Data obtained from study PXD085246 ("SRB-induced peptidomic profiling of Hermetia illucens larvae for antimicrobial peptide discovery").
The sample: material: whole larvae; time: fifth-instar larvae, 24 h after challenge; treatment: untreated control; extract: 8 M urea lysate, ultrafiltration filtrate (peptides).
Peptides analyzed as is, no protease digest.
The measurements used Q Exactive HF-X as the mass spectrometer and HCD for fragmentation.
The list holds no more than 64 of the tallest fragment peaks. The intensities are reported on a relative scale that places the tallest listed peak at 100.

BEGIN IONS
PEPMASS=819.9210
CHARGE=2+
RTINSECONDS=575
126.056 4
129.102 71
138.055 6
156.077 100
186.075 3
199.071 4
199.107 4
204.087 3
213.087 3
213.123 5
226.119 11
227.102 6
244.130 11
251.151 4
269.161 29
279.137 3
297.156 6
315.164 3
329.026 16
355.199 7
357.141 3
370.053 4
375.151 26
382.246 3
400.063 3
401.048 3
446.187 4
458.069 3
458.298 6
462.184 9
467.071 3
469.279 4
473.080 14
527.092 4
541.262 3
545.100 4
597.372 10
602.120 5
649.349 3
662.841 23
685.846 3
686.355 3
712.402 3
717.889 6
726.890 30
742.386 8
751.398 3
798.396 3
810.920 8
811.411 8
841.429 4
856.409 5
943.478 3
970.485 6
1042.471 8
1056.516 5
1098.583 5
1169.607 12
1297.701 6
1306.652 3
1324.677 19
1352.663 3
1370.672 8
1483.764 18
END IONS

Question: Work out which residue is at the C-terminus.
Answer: Histidine (H).

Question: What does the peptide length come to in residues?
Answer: 14 residues long.

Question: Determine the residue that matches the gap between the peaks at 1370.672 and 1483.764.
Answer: With a residue mass of 113.084, leucine or isoleucine (L/I) matches the gap of 113.092.

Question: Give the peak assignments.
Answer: 156.077 -> y1 +H, 269.161 -> y2 +L, 382.246 -> y3 +I, 469.279 -> y4 +S, 597.372 -> y5 +K, 712.402 -> y6 +D, 970.485 -> y8 +EE, 1098.583 -> y9 +K, 1324.677 -> y11 +PE, 662.841 -> y11++, 726.890 -> y12++ +K, 315.164 -> b3 +ADK, 541.262 -> b5 +PE, 798.396 -> b7 +KE, 1042.471 -> b9 +ED, 1370.672 -> b12 +KSI, 685.846 -> b12++, 1483.764 -> b13 +L, 742.386 -> b13++, 251.151 -> y2-H2O, 1306.652 -> y11-H2O, 717.889 -> y12-H2O++, 297.156 -> b3-H2O, 1352.663 -> b12-H2O, 810.920 -> precursor-H2O++, 811.411 -> precursor-NH3++, 199.107 -> int. PE-CO, 227.102 -> int. PE, 244.130 -> int. DK, 355.199 -> int. KPE

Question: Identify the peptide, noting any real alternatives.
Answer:
1. ADKPEKEEDKSILH, 99%

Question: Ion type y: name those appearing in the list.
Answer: y1, y2, y3, y4, y5, y6, y8, y9, y11 and y12.

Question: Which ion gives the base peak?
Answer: At m/z 156.077 the ion is y1, which denotes the last residue (H), charge 1+.

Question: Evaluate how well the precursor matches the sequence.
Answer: The theoretical value, m/z 819.9203, yields a relative error of +0.8 ppm.